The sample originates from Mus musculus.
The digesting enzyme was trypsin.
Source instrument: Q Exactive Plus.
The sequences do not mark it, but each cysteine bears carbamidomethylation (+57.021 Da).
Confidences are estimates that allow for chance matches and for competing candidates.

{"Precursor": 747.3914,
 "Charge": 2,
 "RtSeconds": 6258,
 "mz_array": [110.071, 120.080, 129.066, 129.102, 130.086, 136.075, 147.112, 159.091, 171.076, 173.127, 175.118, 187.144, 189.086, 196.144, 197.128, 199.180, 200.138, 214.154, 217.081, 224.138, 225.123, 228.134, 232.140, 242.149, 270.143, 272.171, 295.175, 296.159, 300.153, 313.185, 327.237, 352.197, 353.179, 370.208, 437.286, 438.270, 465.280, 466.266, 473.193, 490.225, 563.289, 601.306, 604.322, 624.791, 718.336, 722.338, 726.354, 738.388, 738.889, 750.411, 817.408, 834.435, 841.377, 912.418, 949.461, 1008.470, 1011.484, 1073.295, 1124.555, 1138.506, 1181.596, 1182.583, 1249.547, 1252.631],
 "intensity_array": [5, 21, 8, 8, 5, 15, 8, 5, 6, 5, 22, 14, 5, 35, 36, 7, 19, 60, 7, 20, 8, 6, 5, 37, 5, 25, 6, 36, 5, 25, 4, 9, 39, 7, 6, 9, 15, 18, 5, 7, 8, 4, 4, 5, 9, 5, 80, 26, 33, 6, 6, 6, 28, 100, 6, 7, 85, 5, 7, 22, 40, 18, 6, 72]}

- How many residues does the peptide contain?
  13 residues long.

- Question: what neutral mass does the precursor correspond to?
  1492.768 Da, which is the difference m/z − 1.00728 multiplied by 2.

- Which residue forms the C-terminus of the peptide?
  Arginine (R)

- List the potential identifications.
  1. QLAGLVADYYQPR (prob. 99%)

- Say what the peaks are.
  129.066 internal AG | 136.075 imm. Y | 175.118 y1 | 214.154 a2 | 224.138 b2-18 | 225.123 b2-17 | 242.149 b2 | 272.171 y2 | 295.175 b3-18 | 296.159 b3-17 | 313.185 b3 | 352.197 b4-18 | 353.179 b4-17 | 370.208 b4 | 465.280 b5-18 | 466.266 b5-17 | 563.289 y4 | 726.354 y5 | 738.388 prec-18^2+ | 738.889 prec-18^2+ isotope | 750.411 b8-18 | 841.377 y6 | 912.418 y7 | 1011.484 y8 | 1181.596 y10 | 1252.631 y11

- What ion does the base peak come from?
  The annotation at m/z 912.418 is y7, which stands for the last 7 residues (ADYYQPR), charge 1+.